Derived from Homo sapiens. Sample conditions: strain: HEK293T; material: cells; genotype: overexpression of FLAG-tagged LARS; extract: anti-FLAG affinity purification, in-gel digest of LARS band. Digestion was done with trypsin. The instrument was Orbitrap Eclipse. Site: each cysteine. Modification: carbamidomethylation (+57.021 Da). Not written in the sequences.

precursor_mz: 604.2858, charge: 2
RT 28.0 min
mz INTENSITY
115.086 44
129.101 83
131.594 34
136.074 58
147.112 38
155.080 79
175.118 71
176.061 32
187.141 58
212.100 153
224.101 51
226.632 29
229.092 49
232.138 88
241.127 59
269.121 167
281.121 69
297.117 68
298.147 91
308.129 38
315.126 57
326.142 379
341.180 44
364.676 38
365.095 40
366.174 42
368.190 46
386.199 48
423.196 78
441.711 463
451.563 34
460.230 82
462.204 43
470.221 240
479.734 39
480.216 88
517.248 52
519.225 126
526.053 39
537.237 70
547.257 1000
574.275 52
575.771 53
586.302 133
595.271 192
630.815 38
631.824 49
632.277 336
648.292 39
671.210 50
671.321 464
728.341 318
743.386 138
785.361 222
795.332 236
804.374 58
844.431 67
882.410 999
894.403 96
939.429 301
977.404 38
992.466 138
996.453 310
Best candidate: GGPGGPGGPGGPMGR (prob. 0.99)
Mods: none
Monoisotopic mass: 1206.5564 Da
Precursor error: +0.5 ppm
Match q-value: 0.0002
Fragment matches: 155.080 is int GP, 175.118 is y1, 212.100 is b3, 232.138 is y2, 241.127 is a4, 269.121 is b4, 298.147 is a5, 308.129 is b5-H2O, 326.142 is b5, 364.676 is y8²⁺, 366.174 is int PGGPG, 423.196 is b6, 441.711 is y10²⁺, 460.230 is y4, 462.204 is b7-H2O, 470.221 is y11²⁺, 480.216 is b7, 517.248 is y5, 519.225 is b8-H2O, 537.237 is b8, 547.257 is y13²⁺, 574.275 is y6, 575.771 is y14²⁺, 595.271 is precursor-H2O²⁺, 671.321 is y7, 728.341 is y8, 785.361 is y9, 882.410 is y10, 939.429 is y11, 996.453 is y12